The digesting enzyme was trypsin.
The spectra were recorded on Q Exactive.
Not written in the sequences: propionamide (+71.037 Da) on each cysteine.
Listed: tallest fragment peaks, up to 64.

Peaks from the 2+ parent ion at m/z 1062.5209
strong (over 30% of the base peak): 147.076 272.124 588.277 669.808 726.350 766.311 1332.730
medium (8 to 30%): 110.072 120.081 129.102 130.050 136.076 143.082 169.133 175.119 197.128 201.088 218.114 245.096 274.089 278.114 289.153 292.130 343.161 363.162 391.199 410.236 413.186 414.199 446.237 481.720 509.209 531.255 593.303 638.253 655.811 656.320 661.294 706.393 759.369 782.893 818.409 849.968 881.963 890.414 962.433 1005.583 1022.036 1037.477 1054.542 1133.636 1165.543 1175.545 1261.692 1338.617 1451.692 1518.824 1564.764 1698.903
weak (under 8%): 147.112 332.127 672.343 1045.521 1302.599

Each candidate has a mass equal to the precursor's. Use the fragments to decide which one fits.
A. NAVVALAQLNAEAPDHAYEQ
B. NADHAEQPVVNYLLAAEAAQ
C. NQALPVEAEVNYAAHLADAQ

Which one? B, NADHAEQPVVNYLLAAEAAQ.

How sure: 99%
Fragment matches:
y1 +Q: 147.076
y2 +A: 218.114
y3 +A: 289.153
b5: 509.209
b6 +E: 638.253
b7 +Q: 766.311
b9 +PV: 962.433
b10++ +V: 531.255
b11 +N: 1175.545
b11++: 588.277
b12 +Y: 1338.617
b12++: 669.808
b13 +L: 1451.692
b13++: 726.350
b14 +L: 1564.764
b14++: 782.893
b15++ +A: 818.409
y1-NH3: 130.050
y2-NH3: 201.088
y3-NH3: 272.124
y7-NH3: 656.320
b12-NH3++: 661.294
internal AA: 143.082
internal PV-CO: 169.133
internal PV: 197.128
internal NY: 278.114
internal AAEA: 343.161
internal NYL: 391.199
imm H: 110.072
imm Y: 136.076